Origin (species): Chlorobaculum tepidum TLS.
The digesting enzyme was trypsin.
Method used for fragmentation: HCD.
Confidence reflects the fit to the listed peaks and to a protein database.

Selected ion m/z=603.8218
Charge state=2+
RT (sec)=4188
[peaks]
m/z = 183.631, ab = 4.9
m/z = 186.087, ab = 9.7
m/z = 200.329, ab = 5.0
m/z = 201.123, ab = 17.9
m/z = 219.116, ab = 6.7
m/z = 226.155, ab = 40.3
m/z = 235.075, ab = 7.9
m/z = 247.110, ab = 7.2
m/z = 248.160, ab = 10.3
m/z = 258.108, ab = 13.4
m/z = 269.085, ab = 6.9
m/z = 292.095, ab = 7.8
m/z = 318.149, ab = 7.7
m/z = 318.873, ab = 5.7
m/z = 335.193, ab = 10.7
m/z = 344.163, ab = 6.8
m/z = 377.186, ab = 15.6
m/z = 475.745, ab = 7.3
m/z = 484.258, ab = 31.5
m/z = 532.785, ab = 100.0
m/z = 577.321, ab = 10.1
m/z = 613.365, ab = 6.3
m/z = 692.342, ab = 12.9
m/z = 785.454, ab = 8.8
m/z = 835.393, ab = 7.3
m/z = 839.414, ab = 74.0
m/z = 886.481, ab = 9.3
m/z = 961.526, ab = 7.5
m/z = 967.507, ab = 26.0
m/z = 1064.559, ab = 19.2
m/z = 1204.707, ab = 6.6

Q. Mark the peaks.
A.
int. LS	201.12
int. PK	226.16
y2	248.16
y3	335.19
y8-NH3++	475.75
y8++	484.26
y9++	532.79
y5	577.32
y6	692.34
y7	839.41
y8	967.51
y9	1064.56

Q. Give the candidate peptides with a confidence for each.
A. AAPKFDELSTK
Confidence: 0.99
Runners-up: none in contention

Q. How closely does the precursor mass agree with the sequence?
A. Calculation gives m/z 603.8219, hence an error of -0.1 ppm.

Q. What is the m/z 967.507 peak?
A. m/z 967.507 corresponds to y8, i.e. the last 8 residues (KFDELSTK), charge 1+.